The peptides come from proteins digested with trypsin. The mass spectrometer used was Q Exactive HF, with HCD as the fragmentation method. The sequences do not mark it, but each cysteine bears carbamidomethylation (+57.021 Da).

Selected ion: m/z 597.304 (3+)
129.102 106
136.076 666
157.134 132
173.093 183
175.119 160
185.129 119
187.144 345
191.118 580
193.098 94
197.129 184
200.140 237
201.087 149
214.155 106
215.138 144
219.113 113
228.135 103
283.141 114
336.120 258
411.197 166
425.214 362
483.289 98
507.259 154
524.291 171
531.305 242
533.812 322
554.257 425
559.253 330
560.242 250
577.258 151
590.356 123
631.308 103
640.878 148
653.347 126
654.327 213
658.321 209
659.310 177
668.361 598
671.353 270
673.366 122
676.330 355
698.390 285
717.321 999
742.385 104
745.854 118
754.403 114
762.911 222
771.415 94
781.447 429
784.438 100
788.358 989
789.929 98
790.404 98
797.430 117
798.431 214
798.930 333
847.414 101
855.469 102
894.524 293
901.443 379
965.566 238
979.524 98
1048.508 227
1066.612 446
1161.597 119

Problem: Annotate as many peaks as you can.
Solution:
y1: 175.119
y3: 425.214
y4: 554.257
y5: 717.321
y6: 788.358
y7: 901.443
y8: 1048.508
y9: 1161.597
b2: 219.113
b8: 742.385
a2: 191.118
internal PAN: 283.141
internal PANGA: 411.197
imm(Y): 136.076

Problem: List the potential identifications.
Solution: {"AFPANGALFLAYEYSR": "99%"}